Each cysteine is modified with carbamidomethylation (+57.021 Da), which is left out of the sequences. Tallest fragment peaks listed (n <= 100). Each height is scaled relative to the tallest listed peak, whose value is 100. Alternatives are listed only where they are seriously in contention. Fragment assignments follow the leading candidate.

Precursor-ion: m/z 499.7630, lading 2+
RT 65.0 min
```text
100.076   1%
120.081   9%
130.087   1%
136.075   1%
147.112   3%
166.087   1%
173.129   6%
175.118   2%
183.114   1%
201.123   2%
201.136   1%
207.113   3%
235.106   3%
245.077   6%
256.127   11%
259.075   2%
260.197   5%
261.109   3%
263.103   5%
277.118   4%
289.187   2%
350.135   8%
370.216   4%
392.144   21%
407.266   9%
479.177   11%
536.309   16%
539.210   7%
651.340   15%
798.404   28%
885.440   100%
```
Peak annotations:
ion	m/z
y7	885.440
y6	798.404
internal FDE	392.144
y4	536.309
y5	651.340
internal SFDE	479.177
immonium F	120.081
y3	407.266
internal SFD	350.135
a2	173.129
internal DE	245.077
internal FD	263.103
y2	260.197
internal EF	277.118
y1	147.112
internal SF-CO	207.113
internal SF	235.106
b2	201.123
b2-H2O	183.114
y1-NH3	130.087
Interpretation: ISFDEFLK (almost certain)
Elemental formula: C48H71N9O14
Error: -0.6 ppm
Matched intensity: 87%
Bond coverage: 7 of 7
Taxon: Chlamydomonas reinhardtii
Observed mass: 997.511 Da
Residues whose order the peaks leave open: none

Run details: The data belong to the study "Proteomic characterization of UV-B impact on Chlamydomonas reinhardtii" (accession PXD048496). The sample comes from Chlamydomonas reinhardtii. Sample conditions: material: cells, membrane-enriched pellet; treatment: control (UV-B blocked); time: 16 h; medium: High Salt Medium. The digesting enzyme was trypsin. Instrument for these spectra: Q Exactive HF.